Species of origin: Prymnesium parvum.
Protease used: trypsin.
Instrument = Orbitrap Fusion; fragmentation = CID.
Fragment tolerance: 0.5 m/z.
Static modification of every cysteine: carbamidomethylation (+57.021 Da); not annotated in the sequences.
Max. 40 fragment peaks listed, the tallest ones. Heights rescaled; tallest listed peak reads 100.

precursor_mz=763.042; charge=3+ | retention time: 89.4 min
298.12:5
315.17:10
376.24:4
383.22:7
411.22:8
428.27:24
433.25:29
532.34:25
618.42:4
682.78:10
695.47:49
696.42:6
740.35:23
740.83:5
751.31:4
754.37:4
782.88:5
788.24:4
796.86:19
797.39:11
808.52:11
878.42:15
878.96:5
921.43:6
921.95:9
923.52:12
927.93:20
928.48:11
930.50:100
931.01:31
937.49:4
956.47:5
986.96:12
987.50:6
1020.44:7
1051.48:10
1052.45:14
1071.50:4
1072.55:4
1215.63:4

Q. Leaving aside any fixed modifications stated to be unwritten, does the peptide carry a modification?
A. None.

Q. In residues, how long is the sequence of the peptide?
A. 20 residues long.

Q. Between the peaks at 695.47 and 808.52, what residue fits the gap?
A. It works out to 113.05, which fits leucine or isoleucine (L/I) (residue mass 113.08).

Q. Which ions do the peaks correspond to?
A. b3-NH3+ (298.12); b3+ (315.17); y3+ (376.24); b4-NH3+ (411.22); b4+ (428.27); y4+ (433.25); y5+ (532.34); b11++ (618.42); b12++ (682.78); y6+ (695.47); y6+ isotope (696.42); b13++ (740.35); b14++ (796.86); y7+ (808.52); b15++ (878.42); y16-NH3++ or y16-H2O++ (921.95); y8+ (923.52); b16++ (927.93); y16++ (930.50); b17++ (956.47); y17++ (986.96); b18++ (1020.44); y18++ (1051.48); y9+ (1052.45); b19++ (1071.50); y10+ (1215.63)

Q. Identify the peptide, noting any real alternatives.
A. ANELPPAHELYEDIYVGQTK (0.99)